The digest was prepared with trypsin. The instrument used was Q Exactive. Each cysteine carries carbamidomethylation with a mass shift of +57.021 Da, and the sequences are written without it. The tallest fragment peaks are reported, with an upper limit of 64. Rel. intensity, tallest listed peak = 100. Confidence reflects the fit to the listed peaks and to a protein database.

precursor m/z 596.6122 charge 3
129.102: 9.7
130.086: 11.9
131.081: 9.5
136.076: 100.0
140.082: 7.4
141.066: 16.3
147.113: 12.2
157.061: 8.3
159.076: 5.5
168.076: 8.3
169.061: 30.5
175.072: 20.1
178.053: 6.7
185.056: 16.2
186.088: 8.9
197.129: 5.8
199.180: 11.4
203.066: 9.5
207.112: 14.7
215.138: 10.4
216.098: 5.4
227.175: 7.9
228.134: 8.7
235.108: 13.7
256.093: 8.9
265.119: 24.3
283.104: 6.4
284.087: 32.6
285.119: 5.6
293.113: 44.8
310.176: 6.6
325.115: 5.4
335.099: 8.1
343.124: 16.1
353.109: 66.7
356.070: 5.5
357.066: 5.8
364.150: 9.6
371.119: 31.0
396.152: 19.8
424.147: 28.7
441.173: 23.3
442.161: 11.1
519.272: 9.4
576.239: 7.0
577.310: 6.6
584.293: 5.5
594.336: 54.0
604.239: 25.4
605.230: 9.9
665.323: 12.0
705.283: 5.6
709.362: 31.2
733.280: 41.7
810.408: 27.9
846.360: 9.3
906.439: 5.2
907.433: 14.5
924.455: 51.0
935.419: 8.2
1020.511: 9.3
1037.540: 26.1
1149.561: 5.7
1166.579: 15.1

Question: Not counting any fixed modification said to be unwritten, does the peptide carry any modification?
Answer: No, there is none to report.

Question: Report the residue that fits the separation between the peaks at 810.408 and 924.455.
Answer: The two peaks differ by 114.047; this matches asparagine (N), residue mass 114.043.

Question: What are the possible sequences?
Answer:
1) QGDSAYELNTDQRYK | secure, 99%

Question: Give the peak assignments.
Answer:
129.102  y1-H2O
130.086  y1-NH3
131.081  internal SA-CO
136.076  imm. Y
141.066  internal SA-H2O
147.113  y1
159.076  internal SA
168.076  b2-H2O
169.061  b2-NH3
175.072  internal DS-CO
185.056  internal DS-H2O
186.088  b2
203.066  internal DS
207.112  internal AY-CO
216.098  internal NT
228.134  internal LN
235.108  internal AY
265.119  internal YE-CO
283.104  b3-H2O
284.087  b3-NH3
293.113  internal YE
310.176  y2
364.150  internal AYE
371.119  b4-NH3
441.173  b5-H2O
442.161  b5-NH3
519.272  y8²⁺
577.310  y4-NH3
594.336  y4
604.239  b6-H2O
665.323  y10²⁺
709.362  y5
733.280  b7-H2O
810.408  y6
846.360  b8-H2O
906.439  y7-H2O
907.433  y7-NH3
924.455  y7
1020.511  y8-NH3
1037.540  y8
1149.561  y9-NH3
1166.579  y9

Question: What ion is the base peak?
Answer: That's imm. Y at m/z 136.076, in other words the immonium ion of tyrosine.

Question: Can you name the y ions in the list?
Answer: y1, y2, y4, y5, y6, y7, y8, y9 and y10.